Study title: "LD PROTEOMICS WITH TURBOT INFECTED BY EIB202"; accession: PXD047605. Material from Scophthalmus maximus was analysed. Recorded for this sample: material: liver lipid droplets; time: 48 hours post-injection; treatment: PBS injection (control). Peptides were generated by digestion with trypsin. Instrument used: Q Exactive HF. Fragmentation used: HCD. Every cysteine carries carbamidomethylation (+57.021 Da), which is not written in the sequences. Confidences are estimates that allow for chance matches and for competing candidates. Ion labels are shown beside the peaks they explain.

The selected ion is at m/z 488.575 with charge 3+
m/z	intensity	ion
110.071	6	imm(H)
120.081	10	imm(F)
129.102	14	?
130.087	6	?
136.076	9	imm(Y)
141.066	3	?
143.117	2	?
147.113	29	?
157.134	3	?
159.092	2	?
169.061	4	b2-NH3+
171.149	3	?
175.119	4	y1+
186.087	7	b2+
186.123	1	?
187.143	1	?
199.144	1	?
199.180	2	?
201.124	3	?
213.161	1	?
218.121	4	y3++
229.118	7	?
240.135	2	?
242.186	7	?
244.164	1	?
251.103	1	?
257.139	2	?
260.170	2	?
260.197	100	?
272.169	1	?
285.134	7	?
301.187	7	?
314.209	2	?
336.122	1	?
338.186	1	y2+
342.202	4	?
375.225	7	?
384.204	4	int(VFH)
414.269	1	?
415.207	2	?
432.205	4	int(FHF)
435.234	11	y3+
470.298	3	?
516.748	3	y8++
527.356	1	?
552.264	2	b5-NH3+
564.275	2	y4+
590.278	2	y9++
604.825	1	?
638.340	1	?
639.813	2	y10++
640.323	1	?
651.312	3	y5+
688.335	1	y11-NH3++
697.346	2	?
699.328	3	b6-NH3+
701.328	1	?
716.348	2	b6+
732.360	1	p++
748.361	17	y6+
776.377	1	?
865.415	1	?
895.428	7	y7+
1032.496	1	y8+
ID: ANVFHFPSEPYR 99%
Monoisotopic mass: 1462.6993 Da
Bond coverage: 10 of 11
Residues whose order the peaks leave open: A1-N2